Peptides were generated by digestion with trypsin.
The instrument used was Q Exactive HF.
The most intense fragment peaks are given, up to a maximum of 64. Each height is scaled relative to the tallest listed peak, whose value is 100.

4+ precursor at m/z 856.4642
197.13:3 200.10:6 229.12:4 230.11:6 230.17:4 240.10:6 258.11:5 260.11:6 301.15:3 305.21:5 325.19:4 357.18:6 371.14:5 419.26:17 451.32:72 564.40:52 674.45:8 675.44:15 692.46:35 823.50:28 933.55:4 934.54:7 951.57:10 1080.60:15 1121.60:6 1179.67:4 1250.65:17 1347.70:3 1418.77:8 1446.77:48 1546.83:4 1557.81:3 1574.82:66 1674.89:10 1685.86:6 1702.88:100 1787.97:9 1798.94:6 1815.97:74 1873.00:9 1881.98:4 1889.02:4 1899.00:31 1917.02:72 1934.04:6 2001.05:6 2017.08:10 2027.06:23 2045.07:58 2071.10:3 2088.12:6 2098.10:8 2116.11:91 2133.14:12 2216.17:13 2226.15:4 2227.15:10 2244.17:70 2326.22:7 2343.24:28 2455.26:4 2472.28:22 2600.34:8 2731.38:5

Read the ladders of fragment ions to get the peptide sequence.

Precursor m/z 856.4642, charge 4+, neutral mass 3421.828 Da.

y series (read from the C-terminus; start 19.018, water plus a proton):
y1 451.32: +432.30 = K(+304.21)
y2 564.40: +113.08 = L/I
y3 692.46: +128.06 = Q
y4 823.50: +131.04 = M
y5 951.57: +128.07 = Q
y6 1080.60: +129.03 = E
y7 1179.67: +99.07 = V
From the last y ion to the whole peptide (MH+): 2243.16 = an unread stretch

The b series is read from the N-terminus and starts from a proton (1.007):
b1 419.26: +418.25 = N with the terminal +304.21
b? 1121.60: +702.34 = an unread stretch
b? 1250.65: +129.05 = E
b? 1347.70: +97.05 = P
b? 1446.77: +99.07 = V
b? 1574.82: +128.05 = Q
b? 1702.88: +128.06 = Q
b? 1815.97: +113.09 = L/I
b? 1917.02: +101.05 = T
b? 2045.07: +128.05 = Q
b? 2116.11: +71.04 = A
b? 2244.17: +128.06 = Q
b? 2343.24: +99.07 = V
b? 2472.28: +129.04 = E
b? 2600.34: +128.06 = Q
b? 2731.38: +131.04 = M
From the end of the b ladder to the whole peptide (MH+, less water): 673.44 = an unread stretch

From these steps alone: (+304.21)-N<gap 702.34>EPVQQLTQAQVEQMQLK(+304.21). Any L could be I.

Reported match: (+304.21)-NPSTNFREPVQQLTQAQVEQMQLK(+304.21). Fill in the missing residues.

The gap of 702.34 is PSTNFR, calculated 702.345.
Calculated mass 3421.827 Da; observed 3421.828 Da.

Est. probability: 0.99
Annotated peaks: internal PV 197.13, internal QA 200.10, internal VE 229.12, internal TQ 230.11, internal EQ-H2O 240.10, internal EQ 258.11, internal QM 260.11, internal TQA 301.15, tag ion 305.21, internal PVQ 325.19, internal QVE 357.18, b1 419.26, y1 451.32, y2 564.40, y3-H2O 674.45, y3-NH3 675.44, y3 692.46, y4 823.50, y5-NH3 934.54, y5 951.57, y6 1080.60, b7 1121.60, y7 1179.67, b8 1250.65, b9 1347.70, a10 1418.77, b10 1446.77, a11 1546.83, b11-NH3 1557.81, b11 1574.82, a12 1674.89, b12-NH3 1685.86, b12 1702.88, a13 1787.97, b13-NH3 1798.94, b13 1815.97, a14 1889.02, b14-H2O 1899.00, b14 1917.02, a15 2017.08, b15-H2O 2027.06, b15 2045.07, a16 2088.12, b16-H2O 2098.10, b16 2116.11, a17 2216.17, b17-H2O 2226.15, b17-NH3 2227.15, b17 2244.17, b18-NH3 2326.22, b18 2343.24, b19-NH3 2455.26, b19 2472.28, b20 2600.34, b21 2731.38